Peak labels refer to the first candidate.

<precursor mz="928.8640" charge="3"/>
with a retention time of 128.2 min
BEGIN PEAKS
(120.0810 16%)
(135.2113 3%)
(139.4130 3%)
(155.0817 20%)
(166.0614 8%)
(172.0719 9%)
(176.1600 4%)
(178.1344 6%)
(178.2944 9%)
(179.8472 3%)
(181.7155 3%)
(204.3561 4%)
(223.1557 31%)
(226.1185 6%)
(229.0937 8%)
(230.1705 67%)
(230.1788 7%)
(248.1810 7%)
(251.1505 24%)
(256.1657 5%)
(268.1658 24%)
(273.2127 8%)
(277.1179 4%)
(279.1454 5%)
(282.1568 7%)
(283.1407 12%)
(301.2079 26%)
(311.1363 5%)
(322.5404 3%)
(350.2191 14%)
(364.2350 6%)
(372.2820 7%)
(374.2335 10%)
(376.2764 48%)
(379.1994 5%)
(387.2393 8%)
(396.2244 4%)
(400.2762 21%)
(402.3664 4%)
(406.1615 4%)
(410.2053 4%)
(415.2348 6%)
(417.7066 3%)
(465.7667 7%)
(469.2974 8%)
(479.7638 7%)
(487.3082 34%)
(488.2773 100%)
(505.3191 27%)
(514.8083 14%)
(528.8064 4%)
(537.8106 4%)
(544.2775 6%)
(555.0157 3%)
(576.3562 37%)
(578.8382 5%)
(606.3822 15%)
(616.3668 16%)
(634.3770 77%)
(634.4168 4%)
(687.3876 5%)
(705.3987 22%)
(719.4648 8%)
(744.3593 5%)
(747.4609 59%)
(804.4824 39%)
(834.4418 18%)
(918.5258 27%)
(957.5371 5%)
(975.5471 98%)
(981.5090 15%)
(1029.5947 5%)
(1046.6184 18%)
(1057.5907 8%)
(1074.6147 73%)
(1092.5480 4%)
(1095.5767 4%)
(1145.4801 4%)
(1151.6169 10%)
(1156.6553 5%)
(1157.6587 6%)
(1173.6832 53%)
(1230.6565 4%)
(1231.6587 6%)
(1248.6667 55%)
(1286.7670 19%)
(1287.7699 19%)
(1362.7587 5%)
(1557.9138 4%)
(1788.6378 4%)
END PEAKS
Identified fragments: 376.2764 -> y1 +K[TMT6plex], 505.3191 -> y2 +E, 576.3562 -> y3 +A, 705.3987 -> y4 +E, 834.4418 -> y5 +E, 981.5090 -> y6 +F, 1151.6169 -> y8 +GL, 1248.6667 -> y9 +P, 301.2079 -> b1 +[TMT6plex]-A, 400.2762 -> b2 +V, 487.3082 -> b3 +S, 634.3770 -> b4 +F, 747.4609 -> b5 +I, 804.4824 -> b6 +G, 918.5258 -> b7 +N, 975.5471 -> b8 +G, 1074.6147 -> b9 +V, 1173.6832 -> b10 +V, 1286.7670 -> b11 +I, 687.3876 -> y4-H2O, 1230.6565 -> y9-H2O, 469.2974 -> b3-H2O, 616.3668 -> b4-H2O, 957.5371 -> b8-H2O, 1057.5907 -> b9-NH3, 1156.6553 -> b10-NH3, 273.2127 -> a1, 372.2820 -> a2, 606.3822 -> a4, 719.4648 -> a5, 1046.6184 -> a9, 155.0817 -> int PG, 172.0719 -> int GN, 223.1557 -> int IH-CO, 229.0937 -> int GNG, 251.1505 -> int IH, 256.1657 -> int GVV, 268.1658 -> int LPG, 277.1179 -> int FE, 350.2191 -> int VIH, 364.2350 -> int IHL, 406.1615 -> int FEE, 415.2348 -> int PGLF, 544.2775 -> int PGLFE, 120.0810 -> imm. F, 230.1705 -> whole tag, 1157.6587 -> b10-NH3 iso1, 1231.6587 -> y9-H2O iso1, 1287.7699 -> b11 iso1
Proposed peptides:
#1 [TMT6plex]-AVSFIGNGVVIHLPGLFEEAEK[TMT6plex]	very high
Elemental formula: C124[13C]8H208N28[15N]2O35 | Backbone bonds with an ion: 19 of 21 | Protein: Adenylosuccinate synthetase isozyme 1 (Adss1, P28650) | Residues: 94-115 | Protein's organism: Mus musculus | Order not fixed by the main ion series: H12-L13, G15-L16

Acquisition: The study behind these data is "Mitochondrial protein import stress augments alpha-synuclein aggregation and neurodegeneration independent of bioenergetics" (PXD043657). Sample from Mus musculus. Protease: trypsin. Instrument = Orbitrap Fusion Lumos.